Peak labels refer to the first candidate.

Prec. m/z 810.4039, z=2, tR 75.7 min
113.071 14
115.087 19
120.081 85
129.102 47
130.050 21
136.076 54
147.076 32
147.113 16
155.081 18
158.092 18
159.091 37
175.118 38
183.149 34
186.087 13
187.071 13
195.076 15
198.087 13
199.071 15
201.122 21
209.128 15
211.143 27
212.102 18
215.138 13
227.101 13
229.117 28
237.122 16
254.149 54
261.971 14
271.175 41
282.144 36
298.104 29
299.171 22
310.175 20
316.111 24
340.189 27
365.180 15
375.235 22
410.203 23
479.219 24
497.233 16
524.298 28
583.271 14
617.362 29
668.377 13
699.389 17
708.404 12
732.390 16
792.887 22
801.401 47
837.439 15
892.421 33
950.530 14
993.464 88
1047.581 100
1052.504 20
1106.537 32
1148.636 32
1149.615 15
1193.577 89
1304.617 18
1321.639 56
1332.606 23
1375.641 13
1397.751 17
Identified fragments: {"175.118": "y1 +R", "375.235": "y3 +SL", "617.362": "y5 +LE", "732.390": "y6 +D", "892.421": "y7 +C[Carbamidomethyl]", "993.464": "y8 +T", "497.233": "y8^2", "1106.537": "y9 +L", "1193.577": "y10 +S", "1321.639": "y11 +Q", "186.087": "b1 +[Carbamidomethyl]-Q", "299.171": "b2 +L", "1332.606": "b11", "1304.617": "y11-17", "282.144": "b2-17", "410.203": "b3-17", "158.092": "a1", "271.175": "a2", "801.401": "precursor-18^2"}
Proposed sequence: [Carbamidomethyl]-QLQSLTC[Carbamidomethyl]DLESLR (0.70)

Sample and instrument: Species sampled: Homo sapiens. Recorded for this sample: material: medulla oblongata; clinical group: normal. Proteins were proteolysed with trypsin. Mass spectrometer: Q Exactive HF. Fragmentation method: HCD.